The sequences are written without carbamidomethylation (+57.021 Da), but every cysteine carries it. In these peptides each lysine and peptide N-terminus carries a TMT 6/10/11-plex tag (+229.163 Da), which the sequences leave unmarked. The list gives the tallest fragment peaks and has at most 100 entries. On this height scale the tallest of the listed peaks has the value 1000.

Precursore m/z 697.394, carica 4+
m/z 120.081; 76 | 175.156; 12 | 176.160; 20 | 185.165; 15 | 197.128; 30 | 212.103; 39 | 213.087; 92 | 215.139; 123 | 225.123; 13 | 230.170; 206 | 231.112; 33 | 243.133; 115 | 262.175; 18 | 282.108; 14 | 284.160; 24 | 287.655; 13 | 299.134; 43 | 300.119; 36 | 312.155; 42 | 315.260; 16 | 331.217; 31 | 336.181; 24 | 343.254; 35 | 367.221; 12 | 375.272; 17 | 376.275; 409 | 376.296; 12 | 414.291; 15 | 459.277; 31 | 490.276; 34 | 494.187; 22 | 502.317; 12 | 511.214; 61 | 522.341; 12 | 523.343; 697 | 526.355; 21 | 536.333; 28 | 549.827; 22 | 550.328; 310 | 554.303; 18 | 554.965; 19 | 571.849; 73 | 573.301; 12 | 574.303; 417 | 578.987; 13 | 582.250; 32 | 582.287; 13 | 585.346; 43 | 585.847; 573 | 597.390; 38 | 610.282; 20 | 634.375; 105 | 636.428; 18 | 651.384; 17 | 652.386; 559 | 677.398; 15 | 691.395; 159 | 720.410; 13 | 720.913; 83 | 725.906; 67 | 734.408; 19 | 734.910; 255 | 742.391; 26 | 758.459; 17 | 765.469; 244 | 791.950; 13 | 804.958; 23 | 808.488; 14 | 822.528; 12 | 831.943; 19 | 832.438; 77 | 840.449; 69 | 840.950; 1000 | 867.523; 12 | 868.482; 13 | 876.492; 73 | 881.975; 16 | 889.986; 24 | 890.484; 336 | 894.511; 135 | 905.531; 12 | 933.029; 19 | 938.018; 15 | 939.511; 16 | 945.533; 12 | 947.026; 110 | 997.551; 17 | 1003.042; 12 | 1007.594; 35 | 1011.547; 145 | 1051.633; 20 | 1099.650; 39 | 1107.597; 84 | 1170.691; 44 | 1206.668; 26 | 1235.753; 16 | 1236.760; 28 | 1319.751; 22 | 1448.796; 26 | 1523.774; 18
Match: TQDPAKAPNSPDVLEIEFK (prob. 99%)
Modified residues: only the fixed ones
Chemical formula: C117[13C]12H207N26[15N]3O38
Calculated monoisotopic mass: 2785.5470 Da
Bonds covered: 16 of 18
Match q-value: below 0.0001
Protein: Argininosuccinate synthase (Ass1, P16460)
Stretches of unproven order: P4-A5, P11-D12
Fragment ions: 120.081 immonium F, 212.103 int(PN), 213.087 int(DP), 215.139 int(LE-CO), 225.123 int(LE-H2O), 230.170 intact tag, 243.133 int(LE), 262.175 y2++, 282.108 int(SPD-H2O), 299.134 int(PNS), 300.119 int(SPD), 312.155 int(PDV), 331.217 b1, 376.275 y1, 459.277 b2, 511.214 int(PNSPD), 523.343 y2, 526.355 int(PAK), 550.328 b6++, 574.303 b3, 585.847 b7++, 597.390 int(PAKA), 610.282 int(PNSPDV), 634.375 b8++, 652.386 y3, 691.395 b9++, 725.906 b10-H2O++, 734.910 b10++, 742.391 b5, 765.469 y4, 808.488 int(PAKAPN), 831.943 b12-H2O++, 832.438 b12-NH3++, 840.950 b12++, 881.975 b13-NH3++, 890.484 b13++, 894.511 y5, 938.018 b14-H2O++, 947.026 b14++, 1003.042 b15-NH3++, 1007.594 y6, 1011.547 b15++, 1099.650 b6, 1170.691 b7
Looks chimeric with: LAGTSVFLK, charge 2, m/z 697.44; its peaks: 414.291 b2, 636.428 y3, 758.459 b6, 822.528 y5, 905.531 b7, 1051.633 y8

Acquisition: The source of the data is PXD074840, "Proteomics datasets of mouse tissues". The origin of the sample is Mus musculus. Conditions of this sample: strain: C57BL/6N; sex: male and female mixed in TMT set. Cleavage enzyme: trypsin. Instrument: Orbitrap Exploris 240 (fragmentation by HCD).